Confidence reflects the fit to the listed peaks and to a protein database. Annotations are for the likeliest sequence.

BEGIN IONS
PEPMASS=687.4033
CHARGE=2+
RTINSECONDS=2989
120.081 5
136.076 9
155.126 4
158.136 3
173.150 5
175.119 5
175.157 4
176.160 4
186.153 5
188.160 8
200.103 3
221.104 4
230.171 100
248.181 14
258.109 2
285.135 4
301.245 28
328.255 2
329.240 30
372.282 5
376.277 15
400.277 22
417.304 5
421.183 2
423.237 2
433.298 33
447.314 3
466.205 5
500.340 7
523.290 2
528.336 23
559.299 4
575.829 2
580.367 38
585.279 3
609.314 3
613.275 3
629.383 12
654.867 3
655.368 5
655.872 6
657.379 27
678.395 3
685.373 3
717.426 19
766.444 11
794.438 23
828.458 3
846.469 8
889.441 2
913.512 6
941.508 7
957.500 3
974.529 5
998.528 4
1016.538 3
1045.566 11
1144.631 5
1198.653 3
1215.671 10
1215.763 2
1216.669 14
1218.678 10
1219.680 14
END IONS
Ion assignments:
mz,ion
376.277,y1 +K[TMT6plex]
433.298,y2 +G
580.367,y3 +F
717.426,y4 +H
846.469,y5 +E
974.529,y6 +Q
1045.566,y7 +A
523.290,y7^2+
329.240,b1 +[TMT6plex]-V
400.277,b2 +A
528.336,b3 +Q
657.379,b4 +E
794.438,b5 +H
941.508,b6 +F
998.528,b7 +G
828.458,y5-H2O
957.500,y6-NH3
301.245,a1
372.282,a2
500.340,a3
629.383,a4
766.444,a5
913.512,a6
678.395,parent-H2O^2+
200.103,internal AQ
258.109,internal QE
285.135,internal HF
466.205,internal AQEH
120.081,Imm-F
230.171,cleaved tag
Ranking: {"[TMT6plex]-VAQEHFGK[TMT6plex]": "near certain"}
Mods: a TMT 6/10/11-plex tag on the N-terminus and a TMT 6/10/11-plex tag on K8
Elemental formula: C57[13C]8H102N14[15N]2O16
Calculated monoisotopic mass: 1372.7869 Da
Cleavages seen: 7 of 7
Precursor neutral mass: 1372.792 Da
Residues the ladder does not order: none

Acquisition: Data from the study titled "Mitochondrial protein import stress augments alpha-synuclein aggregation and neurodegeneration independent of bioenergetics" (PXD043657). This sample is of Mus musculus origin. Conditions of this sample: material: spinal cord, Triton X-100 insoluble fraction; extract: 0.5% Triton X-100 insoluble fraction. The digestion used trypsin. Acquired on Orbitrap Fusion Lumos.